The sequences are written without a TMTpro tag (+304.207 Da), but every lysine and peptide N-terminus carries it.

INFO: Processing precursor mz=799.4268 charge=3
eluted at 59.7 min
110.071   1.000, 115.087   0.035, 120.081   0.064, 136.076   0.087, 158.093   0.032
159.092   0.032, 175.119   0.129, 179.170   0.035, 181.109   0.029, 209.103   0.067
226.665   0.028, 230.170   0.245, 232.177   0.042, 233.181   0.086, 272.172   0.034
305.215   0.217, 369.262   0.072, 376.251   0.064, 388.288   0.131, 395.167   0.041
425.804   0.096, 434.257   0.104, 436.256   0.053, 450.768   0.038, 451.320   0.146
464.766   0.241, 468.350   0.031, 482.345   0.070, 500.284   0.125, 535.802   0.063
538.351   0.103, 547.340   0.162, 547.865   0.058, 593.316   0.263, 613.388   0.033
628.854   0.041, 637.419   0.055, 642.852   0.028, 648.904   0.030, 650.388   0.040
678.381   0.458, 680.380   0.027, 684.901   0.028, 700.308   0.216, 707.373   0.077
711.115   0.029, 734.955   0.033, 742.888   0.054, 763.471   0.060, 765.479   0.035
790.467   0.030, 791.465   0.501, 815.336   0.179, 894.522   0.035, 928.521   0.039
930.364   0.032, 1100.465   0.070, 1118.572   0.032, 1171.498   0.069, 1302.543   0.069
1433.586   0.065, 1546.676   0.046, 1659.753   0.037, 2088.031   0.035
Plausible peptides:
1) KLLMMAGIDDCYTSAR (near certain)
Elemental formula: C91[13C]14H176N22[15N]4O30S3
Calculated mass: 2395.2559 Da
Protein match: Small ribosomal subunit protein uS5 (RPS2, P15880)
Residues: 212-227
Species: Homo sapiens
Residues the ladder does not order: G7-I8, C11-A15
Fragment matches: imm. Y (136.08), y1-NH3 (158.09), y1 (175.12), cleaved tag (305.22), b1 2+ (369.26), b2 2+ (425.80), b3 2+ (482.35), b4 2+ (547.87), b5 2+ (613.39), b6 2+ (648.90), y6 (700.31), b9 2+ (791.47), y7 (815.34), y8 (930.36), y10 (1100.47), y11 (1171.50), y12 (1302.54), y13 (1433.59), y14 (1546.68), y15 (1659.75)

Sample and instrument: Source organism: Homo sapiens. Experimental condition: strain: LNCaP; material: nuclear lysate. The peptides result from digestion with trypsin. Mass spectrometer: Orbitrap Exploris 480. Fragmentation method: HCD.